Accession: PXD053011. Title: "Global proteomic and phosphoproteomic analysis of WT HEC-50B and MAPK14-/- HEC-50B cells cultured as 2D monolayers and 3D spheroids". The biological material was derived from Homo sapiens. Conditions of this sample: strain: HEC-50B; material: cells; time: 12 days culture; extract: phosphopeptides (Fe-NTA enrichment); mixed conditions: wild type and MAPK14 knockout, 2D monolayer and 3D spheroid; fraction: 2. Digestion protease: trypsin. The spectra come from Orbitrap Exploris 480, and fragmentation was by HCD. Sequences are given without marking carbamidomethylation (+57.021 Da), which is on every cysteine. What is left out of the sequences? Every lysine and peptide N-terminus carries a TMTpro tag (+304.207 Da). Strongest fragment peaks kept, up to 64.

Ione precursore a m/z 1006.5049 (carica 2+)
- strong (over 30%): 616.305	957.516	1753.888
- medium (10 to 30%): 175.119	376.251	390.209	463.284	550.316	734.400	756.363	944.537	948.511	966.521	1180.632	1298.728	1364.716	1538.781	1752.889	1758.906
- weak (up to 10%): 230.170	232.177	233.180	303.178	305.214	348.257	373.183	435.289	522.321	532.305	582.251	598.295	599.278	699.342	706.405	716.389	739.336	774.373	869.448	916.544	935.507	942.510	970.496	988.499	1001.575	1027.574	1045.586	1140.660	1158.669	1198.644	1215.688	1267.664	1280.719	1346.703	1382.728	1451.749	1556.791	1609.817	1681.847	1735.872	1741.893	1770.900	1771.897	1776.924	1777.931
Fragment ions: {"175.119": "y1", "303.178": "y2", "390.209": "y3", "616.305": "y5", "376.251": "b1", "463.284": "b2", "550.316": "b3", "734.400": "b5", "944.537": "b7", "1045.586": "b8", "1158.669": "b9", "1215.688": "b10", "373.183": "y3-NH3", "598.295": "y5-H2O", "599.278": "y5-NH3", "699.342": "y6-H3PO4", "756.363": "y7-H3PO4", "869.448": "y8-H3PO4", "970.496": "y9-H3PO4", "1180.632": "y11-H3PO4", "1267.664": "y12-H3PO4", "1364.716": "y13-H3PO4", "1451.749": "y14-H3PO4", "1538.781": "y15-H3PO4", "532.305": "b3-H2O", "716.389": "b5-H2O", "1027.574": "b8-H2O", "1140.660": "b9-H2O", "1298.728": "b11-H3PO4", "348.257": "a1", "435.289": "a2", "522.321": "a3", "706.405": "a5", "916.544": "a7", "957.516": "precursor-H3PO4++", "305.214": "whole tag"}
Assignment: ASSPSPLTIGT[+79.9663]PESQR
Match confidence: 0.99
Mods: phosphorylation on T11
Precursor mass error: +0.2 ppm
Cleavages seen: 12 of 15
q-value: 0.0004